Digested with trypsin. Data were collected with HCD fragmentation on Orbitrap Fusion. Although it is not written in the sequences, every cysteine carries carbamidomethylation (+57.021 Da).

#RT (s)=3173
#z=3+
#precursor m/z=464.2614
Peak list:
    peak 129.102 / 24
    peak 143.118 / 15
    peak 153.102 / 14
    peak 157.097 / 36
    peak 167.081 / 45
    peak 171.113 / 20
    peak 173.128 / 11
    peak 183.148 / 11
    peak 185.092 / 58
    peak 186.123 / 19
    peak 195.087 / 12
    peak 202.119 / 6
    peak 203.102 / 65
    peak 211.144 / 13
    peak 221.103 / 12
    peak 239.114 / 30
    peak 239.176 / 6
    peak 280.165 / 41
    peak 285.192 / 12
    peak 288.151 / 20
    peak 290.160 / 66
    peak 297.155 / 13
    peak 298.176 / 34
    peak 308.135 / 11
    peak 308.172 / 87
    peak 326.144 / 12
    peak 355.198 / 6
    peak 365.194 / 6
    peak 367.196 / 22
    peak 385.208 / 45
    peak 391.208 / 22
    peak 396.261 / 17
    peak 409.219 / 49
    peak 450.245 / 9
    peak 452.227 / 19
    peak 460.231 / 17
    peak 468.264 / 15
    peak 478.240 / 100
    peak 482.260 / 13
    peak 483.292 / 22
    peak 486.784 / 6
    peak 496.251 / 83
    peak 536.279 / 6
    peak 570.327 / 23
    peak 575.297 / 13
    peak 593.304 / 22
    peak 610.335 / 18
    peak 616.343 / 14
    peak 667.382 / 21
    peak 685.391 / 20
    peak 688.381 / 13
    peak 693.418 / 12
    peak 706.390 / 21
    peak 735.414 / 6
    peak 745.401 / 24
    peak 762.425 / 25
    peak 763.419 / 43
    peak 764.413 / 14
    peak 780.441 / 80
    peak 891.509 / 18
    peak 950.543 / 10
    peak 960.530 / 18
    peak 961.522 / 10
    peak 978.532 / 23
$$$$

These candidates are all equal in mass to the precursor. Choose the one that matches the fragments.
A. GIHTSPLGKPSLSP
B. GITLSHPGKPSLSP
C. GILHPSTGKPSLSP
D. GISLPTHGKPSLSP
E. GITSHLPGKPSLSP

Chosen: A (GIHTSPLGKPSLSP). Ion types: b and y; matched: 12 for A, 7 for B, 7 for C, 7 for D and 8 for E.

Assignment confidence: 99%
What each peak is: [(143.118, "a2+"), (153.102, "b2-H2O+"), (171.113, "b2+"), (183.148, "internal PL-CO"), (185.092, "y2-H2O+"), (186.123, "internal GK"), (203.102, "y2+"), (211.144, "internal PL"), (221.103, "internal HT-H2O"), (239.114, "internal HT"), (288.151, "b6-H2O++"), (290.160, "b3-H2O+"), (297.155, "b6++"), (298.176, "y3-H2O+"), (308.135, "internal HTS-H2O"), (308.172, "b3+"), (326.144, "internal HTS"), (355.198, "internal SPLG"), (385.208, "y4-H2O+"), (391.208, "b4-H2O+"), (396.261, "internal PLGK"), (409.219, "b4+"), (478.240, "b5-H2O+"), (482.260, "y5-H2O+"), (496.251, "b5+"), (575.297, "b6-H2O+"), (593.304, "b6+"), (667.382, "y13++"), (685.391, "y7+"), (688.381, "b7-H2O+"), (706.390, "b7+"), (735.414, "a8+"), (745.401, "b8-H2O+"), (763.419, "b8+"), (891.509, "b9+")]